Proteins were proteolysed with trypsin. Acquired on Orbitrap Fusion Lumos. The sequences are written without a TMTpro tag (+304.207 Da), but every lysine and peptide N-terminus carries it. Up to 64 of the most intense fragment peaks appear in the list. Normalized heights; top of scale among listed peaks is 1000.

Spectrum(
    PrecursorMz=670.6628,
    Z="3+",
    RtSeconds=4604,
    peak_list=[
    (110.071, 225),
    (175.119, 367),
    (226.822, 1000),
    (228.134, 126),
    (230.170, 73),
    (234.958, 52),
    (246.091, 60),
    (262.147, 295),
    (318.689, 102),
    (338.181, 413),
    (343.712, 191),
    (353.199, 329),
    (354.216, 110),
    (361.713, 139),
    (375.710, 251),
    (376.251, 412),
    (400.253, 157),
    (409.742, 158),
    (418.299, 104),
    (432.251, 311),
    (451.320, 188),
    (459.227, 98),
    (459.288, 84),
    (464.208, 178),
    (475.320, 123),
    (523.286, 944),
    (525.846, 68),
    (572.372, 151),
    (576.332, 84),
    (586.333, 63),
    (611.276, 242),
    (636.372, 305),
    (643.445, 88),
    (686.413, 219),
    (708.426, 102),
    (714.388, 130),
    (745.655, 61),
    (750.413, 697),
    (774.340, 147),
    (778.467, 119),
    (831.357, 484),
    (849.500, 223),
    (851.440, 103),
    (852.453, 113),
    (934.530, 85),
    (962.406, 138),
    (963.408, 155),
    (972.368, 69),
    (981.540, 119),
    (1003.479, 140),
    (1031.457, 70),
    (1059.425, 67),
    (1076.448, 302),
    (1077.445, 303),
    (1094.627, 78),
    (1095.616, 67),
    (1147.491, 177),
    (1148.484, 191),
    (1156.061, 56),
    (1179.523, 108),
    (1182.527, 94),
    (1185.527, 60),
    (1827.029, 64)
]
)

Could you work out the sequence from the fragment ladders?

The precursor at m/z 670.6628 with charge 3+ has a neutral mass of 2008.967 Da.

y series, C-terminal residue first, counted from water plus a proton (19.018):
y1 175.119: +156.101 = R
y? 464.208: +289.089 = perhaps C + W (order unknown)
y? 611.276: +147.068 = F
y? 774.340: +163.064 = Y
y? 831.357: +57.017 = G
y? 962.406: +131.049 = M
y? 1076.448: +114.042 = N
y? 1147.491: +71.043 = A
Delta (MH+ - last y): 862.48 = unidentified residues

The b ladder begins at 1.007 (a proton) and is read from the N-terminus:
b1 376.251: +375.244 = A with the terminal +304.21
b2 523.286: +147.035 = M(+15.99)
b3 636.372: +113.086 = L/I
b4 750.413: +114.041 = N
b6 934.530: +184.117 = perhaps A + L/I (order unknown)

Across the two ladders, b 750.413 to the complement of y 1147.491: 113.08 = L/I

Together the steps give AM[Oxidation]LNLANMGYF[gap 289.089]R, with each open stretch written as its mass. I and L are not distinguished.

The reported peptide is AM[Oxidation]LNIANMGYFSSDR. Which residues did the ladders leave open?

Gap 289.089 -> SSD (289.091)
The whole peptide comes to 2008.967 Da, against 2008.967 measured.

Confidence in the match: confident, 99%
Marked peaks:
- 523.286: b2
- 750.413: b4
- 831.357: y7
- 376.251: b1
- 175.119: y1
- 636.372: b3
- 1077.445: y9 13C
- 1076.448: y9
- 611.276: y5
- 686.413: b4-CH4SO
- 464.208: y4
- 1147.491: y10
- 963.408: y8 13C
- 572.372: b3-CH4SO
- 774.340: y6
- 962.406: y8
- 934.530: b6
- 459.288: b2-CH4SO
- 1059.425: y9-NH3